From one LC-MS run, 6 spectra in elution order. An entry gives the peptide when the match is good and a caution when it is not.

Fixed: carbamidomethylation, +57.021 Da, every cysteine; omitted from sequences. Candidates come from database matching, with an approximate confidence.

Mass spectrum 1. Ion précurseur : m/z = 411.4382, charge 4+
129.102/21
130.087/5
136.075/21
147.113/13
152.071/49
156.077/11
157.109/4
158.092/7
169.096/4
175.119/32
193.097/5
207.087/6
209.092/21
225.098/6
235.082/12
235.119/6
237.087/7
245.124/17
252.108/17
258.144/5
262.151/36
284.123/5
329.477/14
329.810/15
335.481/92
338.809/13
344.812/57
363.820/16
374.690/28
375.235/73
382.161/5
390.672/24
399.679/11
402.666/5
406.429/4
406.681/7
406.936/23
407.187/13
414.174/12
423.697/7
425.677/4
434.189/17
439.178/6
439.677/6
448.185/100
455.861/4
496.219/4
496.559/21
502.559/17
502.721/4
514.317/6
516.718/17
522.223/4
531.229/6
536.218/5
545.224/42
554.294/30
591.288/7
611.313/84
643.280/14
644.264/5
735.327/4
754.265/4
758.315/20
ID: unassigned

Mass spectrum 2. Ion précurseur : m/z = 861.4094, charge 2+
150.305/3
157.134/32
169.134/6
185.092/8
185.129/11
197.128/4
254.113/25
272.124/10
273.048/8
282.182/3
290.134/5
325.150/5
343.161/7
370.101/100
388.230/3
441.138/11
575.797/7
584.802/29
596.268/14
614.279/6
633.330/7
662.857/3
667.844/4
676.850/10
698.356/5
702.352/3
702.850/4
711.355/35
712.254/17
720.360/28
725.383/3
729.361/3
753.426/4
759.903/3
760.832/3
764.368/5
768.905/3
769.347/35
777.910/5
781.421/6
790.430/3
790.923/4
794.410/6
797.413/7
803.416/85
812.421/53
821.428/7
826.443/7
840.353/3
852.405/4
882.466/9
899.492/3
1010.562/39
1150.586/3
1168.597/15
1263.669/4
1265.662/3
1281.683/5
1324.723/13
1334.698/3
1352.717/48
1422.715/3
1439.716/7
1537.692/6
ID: AIPVSREEKPSSAPS(ph)S
P(correct): 0.90
Alternatives: AIPVSREEKPSSAPSS(ph) 0.10
Positional isomers that this scan does not fully resolve.
Ions assigned for the first candidate:
273.048	y2
370.101	y3
441.138	y4
712.254	y7
840.353	y8
1537.692	y14
769.347	y14^2
185.129	b2
282.182	b3
753.426	b7
882.466	b8
1010.562	b9
1281.683	b12
1352.717	b13
725.383	b14^2
272.124	y3-98
343.161	y4-98
614.279	y7-98
1439.716	y14-98
720.360	y14-98^2
760.832	y14-17^2
1263.669	b12-18
1334.698	b13-18
759.903	b15-98^2
157.134	a2
1324.723	a13
812.421	precursor-98^2
852.405	precursor-18^2
169.134	int PV-28
185.092	int PS
197.128	int PV

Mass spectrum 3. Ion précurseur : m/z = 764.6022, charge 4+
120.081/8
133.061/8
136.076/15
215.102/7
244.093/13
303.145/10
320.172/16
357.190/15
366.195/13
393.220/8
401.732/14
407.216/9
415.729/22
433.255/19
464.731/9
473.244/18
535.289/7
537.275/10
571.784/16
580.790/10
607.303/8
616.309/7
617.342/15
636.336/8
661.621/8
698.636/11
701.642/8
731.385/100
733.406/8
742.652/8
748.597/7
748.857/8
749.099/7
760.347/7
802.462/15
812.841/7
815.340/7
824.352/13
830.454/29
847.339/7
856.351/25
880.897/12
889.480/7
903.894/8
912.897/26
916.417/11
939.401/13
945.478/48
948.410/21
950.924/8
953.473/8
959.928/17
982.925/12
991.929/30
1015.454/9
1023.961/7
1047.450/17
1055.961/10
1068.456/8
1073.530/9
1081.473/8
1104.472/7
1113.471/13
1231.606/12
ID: YRLPSNVDQSALSCSLSADGM(ox)LTFSGPK with a calcium ion in place of two protons (+37.947 Da); the site is not settled
P(correct): 0.90
Ions assigned:
535.289	y5
636.336	y6
953.473	y9
812.841	y15^2
856.351	y16^2
912.897	y17^2
948.410	y18^2
991.929	y19^2
1055.961	y20^2
1113.471	y21^2
320.172	b2
433.255	b3
617.342	b5
731.385	b6
366.195	b6^2
830.454	b7
415.729	b7^2
945.478	b8
473.244	b8^2
1073.530	b9
537.275	b9^2
580.790	b10^2
1231.606	b11
616.309	b11^2
889.480	y9-64
824.352	y16-64^2
880.897	y17-64^2
903.894	y17-18^2
916.417	y18-64^2
939.401	y18-18^2
959.928	y19-64^2
982.925	y19-18^2
1023.961	y20-64^2
1047.450	y20-17^2
1081.473	y21-64^2
1104.472	y21-18^2
303.145	b2-17
357.190	b6-18^2
407.216	b7-17^2
464.731	b8-17^2
571.784	b10-18^2
607.303	b11-18^2
802.462	a7
748.597	precursor-64^4
760.347	precursor-17^4
215.102	int VD
244.093	int DQ
120.081	Imm-F
136.076	Imm-Y

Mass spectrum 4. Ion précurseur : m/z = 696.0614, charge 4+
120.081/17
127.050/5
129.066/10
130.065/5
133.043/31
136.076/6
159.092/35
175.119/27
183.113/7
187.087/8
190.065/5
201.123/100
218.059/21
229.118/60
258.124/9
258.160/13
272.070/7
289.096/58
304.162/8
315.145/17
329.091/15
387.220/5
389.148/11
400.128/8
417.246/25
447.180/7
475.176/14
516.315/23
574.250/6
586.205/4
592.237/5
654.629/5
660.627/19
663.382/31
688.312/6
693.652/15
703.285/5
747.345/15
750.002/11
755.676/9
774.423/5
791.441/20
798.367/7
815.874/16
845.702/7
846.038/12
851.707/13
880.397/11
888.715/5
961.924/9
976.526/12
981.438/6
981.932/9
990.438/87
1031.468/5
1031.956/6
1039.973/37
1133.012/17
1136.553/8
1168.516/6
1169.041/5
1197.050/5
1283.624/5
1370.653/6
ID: none found

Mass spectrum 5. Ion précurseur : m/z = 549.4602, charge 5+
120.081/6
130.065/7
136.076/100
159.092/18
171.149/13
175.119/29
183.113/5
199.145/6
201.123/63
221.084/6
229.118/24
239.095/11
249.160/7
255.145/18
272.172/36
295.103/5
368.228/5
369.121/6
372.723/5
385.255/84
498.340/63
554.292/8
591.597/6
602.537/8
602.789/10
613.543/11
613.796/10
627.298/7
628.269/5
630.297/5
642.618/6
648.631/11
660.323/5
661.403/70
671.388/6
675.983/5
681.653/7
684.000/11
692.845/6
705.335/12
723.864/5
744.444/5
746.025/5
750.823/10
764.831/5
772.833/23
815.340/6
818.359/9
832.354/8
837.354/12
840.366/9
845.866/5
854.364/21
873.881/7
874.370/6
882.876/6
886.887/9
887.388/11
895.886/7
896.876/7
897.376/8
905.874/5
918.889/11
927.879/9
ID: VEGGTWAVYERPNFAGYM(ox)YILPR + a calcium ion in place of two protons (+37.947 Da) (site open)
P(correct): 0.35
Ions assigned:
175.119	y1
272.172	y2
385.255	y3
498.340	y4
661.403	y5
648.631	y15^3
681.653	y16^3
705.335	y17^3
229.118	b2
886.887	b16^2
255.145	y2-17
368.228	y3-17
744.444	y6-64
201.123	a2
120.081	Imm-F
136.076	Imm-Y
159.092	Imm-W
887.388	b16^2+i

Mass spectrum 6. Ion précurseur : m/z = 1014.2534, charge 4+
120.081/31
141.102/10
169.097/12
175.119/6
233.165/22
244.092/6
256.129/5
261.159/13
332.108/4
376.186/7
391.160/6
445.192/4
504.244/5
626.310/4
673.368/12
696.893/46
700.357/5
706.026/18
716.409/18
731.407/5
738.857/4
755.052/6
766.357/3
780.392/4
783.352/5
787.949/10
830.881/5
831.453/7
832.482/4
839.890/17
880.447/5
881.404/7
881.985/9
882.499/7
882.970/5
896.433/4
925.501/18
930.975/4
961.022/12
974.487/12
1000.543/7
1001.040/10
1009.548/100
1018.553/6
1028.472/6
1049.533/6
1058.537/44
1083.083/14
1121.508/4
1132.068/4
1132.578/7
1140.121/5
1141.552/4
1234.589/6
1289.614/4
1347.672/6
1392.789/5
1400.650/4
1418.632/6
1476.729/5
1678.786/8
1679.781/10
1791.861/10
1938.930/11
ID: LFDQFFGEHLLESDLFPASTSLS(ph)PFYLRPPSFLR
P(correct): 0.99
Ions assigned:
175.119	y1
716.409	y6
1392.789	y11
696.893	y11^2
780.392	y12^2
880.447	y14^2
930.975	y15^2
974.487	y16^2
1058.537	y18^2
706.026	y18^3
1132.068	y19^2
755.052	y19^3
261.159	b2
376.186	b3
504.244	b4
1121.508	b9
1234.589	b10
1347.672	b11
1476.729	b12
738.857	b12^2
1678.786	b14
839.890	b14^2
1791.861	b15
896.433	b15^2
1938.930	b16
731.407	y12-98^2
787.949	y13-98^2
831.453	y14-98^2
881.985	y15-98^2
925.501	y16-98^2
961.022	y17-98^2
1009.548	y18-98^2
1049.533	y18-18^2
1083.083	y19-98^2
830.881	b14-18^2
233.165	a2
141.102	int PA-28
169.097	int PA
244.092	int DQ
256.129	int PAS
332.108	int ESD
391.160	int FDQ
445.192	int LESD
120.081	Imm-F
1132.578	y19^2+i
1679.781	b14+i

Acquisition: The sample analysed here came from Bos taurus. The study characterises proteins that may form the extracellular diffusion barrier in the bovine lens. Three regions of the lens cortex, defined by dye penetration, were isolated by laser capture microdissection. Soluble and insoluble protein fractions from each region were compared by quantitative proteomics. Laser capture microdissection of three cortical regions; soluble and insoluble fractions prepared; reduction, alkylation, Lys-C/trypsin digestion; LC-MS/MS on Q Exactive Plus. Recorded for this sample: material: lens cortex (laser capture microdissected). Digestion: trypsin. Measured on Q Exactive Plus (HCD).